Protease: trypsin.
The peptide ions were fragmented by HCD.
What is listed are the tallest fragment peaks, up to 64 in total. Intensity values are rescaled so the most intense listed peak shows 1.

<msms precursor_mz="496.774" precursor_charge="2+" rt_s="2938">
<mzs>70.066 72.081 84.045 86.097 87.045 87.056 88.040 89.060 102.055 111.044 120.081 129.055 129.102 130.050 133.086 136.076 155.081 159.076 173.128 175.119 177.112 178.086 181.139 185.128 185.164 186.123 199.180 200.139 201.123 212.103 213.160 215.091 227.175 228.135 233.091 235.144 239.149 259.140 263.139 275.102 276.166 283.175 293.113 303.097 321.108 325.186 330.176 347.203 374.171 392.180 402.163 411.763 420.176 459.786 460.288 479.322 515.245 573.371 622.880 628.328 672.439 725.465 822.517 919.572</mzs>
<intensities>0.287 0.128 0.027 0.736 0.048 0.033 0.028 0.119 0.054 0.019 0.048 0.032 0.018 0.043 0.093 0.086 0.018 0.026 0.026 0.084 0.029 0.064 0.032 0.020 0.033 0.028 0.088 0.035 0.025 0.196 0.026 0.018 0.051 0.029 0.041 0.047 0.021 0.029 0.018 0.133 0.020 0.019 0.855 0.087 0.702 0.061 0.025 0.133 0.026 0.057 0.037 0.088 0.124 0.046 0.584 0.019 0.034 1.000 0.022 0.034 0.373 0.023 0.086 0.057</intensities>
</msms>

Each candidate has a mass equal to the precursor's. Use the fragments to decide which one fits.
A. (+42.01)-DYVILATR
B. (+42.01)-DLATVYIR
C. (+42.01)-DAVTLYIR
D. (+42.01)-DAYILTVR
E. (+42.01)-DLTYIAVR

Candidate A: (+42.01)-DYVILATR.

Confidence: confident
Fragment annotation:
imm(V): 72.081
imm(L/I): 86.097
imm(D): 88.040
a1: 130.050
imm(Y): 136.076
y1: 175.119
LA internal: 185.128
VI-CO internal: 185.164
IL-CO internal: 199.180
VI internal: 213.160
IL internal: 227.175
YV-CO internal: 235.144
y2-NH3: 259.140
YV internal: 263.139
y2: 276.166
a2: 293.113
b2-H2O: 303.097
b2: 321.108
y3-NH3: 330.176
y3: 347.203
a3: 392.180
b3-H2O: 402.163
b3: 420.176
y4: 460.288
b4-H2O: 515.245
y5: 573.371
b5-H2O: 628.328
y6: 672.439